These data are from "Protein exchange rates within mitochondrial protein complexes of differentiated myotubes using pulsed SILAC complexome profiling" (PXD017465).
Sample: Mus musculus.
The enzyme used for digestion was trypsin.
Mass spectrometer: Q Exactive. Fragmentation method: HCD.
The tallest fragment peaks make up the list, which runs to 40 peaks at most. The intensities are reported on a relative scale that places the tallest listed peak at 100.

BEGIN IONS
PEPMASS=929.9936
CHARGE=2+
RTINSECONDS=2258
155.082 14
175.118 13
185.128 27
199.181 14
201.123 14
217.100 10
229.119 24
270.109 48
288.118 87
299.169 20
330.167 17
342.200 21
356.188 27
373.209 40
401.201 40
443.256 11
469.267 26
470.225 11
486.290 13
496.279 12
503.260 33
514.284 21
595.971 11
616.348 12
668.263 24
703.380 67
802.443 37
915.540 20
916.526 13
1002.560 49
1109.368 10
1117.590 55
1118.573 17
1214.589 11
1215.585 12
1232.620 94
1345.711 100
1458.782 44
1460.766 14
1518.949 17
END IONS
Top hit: ATDLLLDDSLVSLFGNR[+10.0083] [0.99]
Elemental formula: C75[13C]6H133N17[15N]4O28; Mass error: +0.8 ppm; Share of listed intensity explained: 83%; Protein match: Peroxiredoxin-5, mitochondrial (Prdx5, P99029); Residues: 156-172; Organism: Mus musculus; Neutral mass: 1857.973 Da; Order taken from the database: A1-D3
Annotated peaks: 1345.711 -> y12, 1232.620 -> y11, 288.118 -> b3, 703.380 -> y6, 1117.590 -> y10, 1002.560 -> y9, 270.109 -> b3-H2O, 1458.782 -> y13, 401.201 -> b4, 373.209 -> a4, 802.443 -> y7, 503.260 -> y4, 185.128 -> y1, 356.188 -> y3, 229.119 -> internal DL, 342.200 -> internal DLL, 514.284 -> b5, 299.169 -> y2, 915.540 -> y8, 330.167 -> internal TDL, 201.123 -> internal SL, 155.082 -> b2-H2O, 486.290 -> a5, 1215.585 -> y11-NH3, 616.348 -> y5, 496.279 -> b5-H2O, 1214.589 -> y11-H2O